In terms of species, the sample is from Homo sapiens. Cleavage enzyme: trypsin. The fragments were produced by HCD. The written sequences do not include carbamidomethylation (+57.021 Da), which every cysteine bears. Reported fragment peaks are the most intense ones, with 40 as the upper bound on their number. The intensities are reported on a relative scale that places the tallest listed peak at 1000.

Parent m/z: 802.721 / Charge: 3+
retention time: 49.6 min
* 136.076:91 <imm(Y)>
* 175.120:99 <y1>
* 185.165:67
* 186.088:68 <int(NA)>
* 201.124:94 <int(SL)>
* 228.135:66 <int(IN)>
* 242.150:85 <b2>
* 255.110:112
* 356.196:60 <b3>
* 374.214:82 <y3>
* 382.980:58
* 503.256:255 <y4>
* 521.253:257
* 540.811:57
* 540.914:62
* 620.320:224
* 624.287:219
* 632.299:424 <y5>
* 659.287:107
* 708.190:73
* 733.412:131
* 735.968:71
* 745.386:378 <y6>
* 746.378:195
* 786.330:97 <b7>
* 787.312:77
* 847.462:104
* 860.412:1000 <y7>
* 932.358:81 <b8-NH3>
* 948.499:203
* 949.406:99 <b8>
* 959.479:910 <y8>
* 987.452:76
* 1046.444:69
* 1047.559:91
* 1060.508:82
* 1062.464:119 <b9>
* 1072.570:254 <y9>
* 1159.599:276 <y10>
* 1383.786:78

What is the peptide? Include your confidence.
LQNAEN(+0.98)DYINASLVDIEEAQR
Confidence in the match: 0.85
Lower-ranked matches: LQN(+0.98)AENDYINASLVDIEEAQR (prob. 0.15)

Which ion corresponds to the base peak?
The ion y7 accounts for m/z 860.412: the last 7 residues (DIEEAQR), charge 1+.

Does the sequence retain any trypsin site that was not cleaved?
No site was missed.